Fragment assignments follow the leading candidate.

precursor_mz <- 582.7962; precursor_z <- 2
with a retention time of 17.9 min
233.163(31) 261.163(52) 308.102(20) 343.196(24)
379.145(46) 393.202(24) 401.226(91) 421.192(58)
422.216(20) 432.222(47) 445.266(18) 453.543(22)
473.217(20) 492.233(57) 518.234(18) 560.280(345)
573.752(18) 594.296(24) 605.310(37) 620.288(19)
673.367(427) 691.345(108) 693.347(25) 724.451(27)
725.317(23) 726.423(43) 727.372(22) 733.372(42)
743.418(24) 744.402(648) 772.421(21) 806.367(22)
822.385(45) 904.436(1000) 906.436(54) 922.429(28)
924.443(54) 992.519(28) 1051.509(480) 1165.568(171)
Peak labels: 432.222 [y4], 560.280 [y5], 673.367 [y6], 744.402 [y7], 904.436 [y8], 1051.509 [y9], 261.163 [b2], 421.192 [b3], 492.233 [b4], 605.310 [b5], 733.372 [b6], 727.372 [y7-NH3], 233.163 [a2], 393.202 [a3], 379.145 [int FC(cam)A], 473.217 [int C(cam)AIQ]
Plausible peptides:
1. IFC(cam)AIQEGAR [firm]
Formula: C50H81N15O15S; Monoisotopic mass: 1163.5757 Da; Mass error: +1.8 ppm; Observed mass: 1163.578 Da

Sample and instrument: Sample organism: Phytophthora nicotianae. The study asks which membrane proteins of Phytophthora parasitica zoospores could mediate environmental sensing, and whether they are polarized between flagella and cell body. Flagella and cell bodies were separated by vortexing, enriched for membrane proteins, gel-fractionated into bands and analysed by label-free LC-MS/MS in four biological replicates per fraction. Experimental condition: material: zoospore flagella membrane fraction; time: zoospore stage; medium: V8 liquid medium, then 2% water agar for 7 days, zoospores released in water; extract: membrane-enriched (Mem-PER), SDS-PAGE gel band in-gel tryptic digest. The protease here was trypsin. Acquisition was done on timsTOF Pro.